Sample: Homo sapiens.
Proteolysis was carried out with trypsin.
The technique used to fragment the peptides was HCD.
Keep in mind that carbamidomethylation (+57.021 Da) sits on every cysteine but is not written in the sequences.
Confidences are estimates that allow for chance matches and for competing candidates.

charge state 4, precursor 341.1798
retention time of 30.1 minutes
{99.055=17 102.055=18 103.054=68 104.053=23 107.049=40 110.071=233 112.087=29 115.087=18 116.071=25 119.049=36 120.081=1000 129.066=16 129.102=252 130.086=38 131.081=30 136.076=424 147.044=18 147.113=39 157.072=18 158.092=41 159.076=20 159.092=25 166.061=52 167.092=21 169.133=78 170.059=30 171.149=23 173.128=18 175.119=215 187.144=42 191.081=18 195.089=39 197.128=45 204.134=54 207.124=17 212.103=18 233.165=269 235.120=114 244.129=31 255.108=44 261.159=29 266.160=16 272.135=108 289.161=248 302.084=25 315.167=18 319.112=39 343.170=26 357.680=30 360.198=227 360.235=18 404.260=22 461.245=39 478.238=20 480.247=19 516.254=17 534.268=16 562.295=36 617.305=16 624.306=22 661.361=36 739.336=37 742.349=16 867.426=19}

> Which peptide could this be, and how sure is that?
1. FIPHKDYTANR (confidence 99%)

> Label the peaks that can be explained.
imm(F)	120.08
imm(Y)	136.08
a2	233.17
y2	289.16
imm(H)	110.07
y3	360.20
y1	175.12
internal-PH	235.12
y2-NH3	272.14
y1-NH3	158.09
y4	461.25
y6	739.34
internal-KD	244.13
imm(R-NH3)	112.09
b2	261.16
y3-NH3	343.17
y5	624.31
internal-PHKD	478.24
y7	867.43
internal-PH-CO	207.12
internal-PHKDYT	742.35
internal-HK	266.16

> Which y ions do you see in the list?
y1, y2, y3, y4, y5, y6 and y7.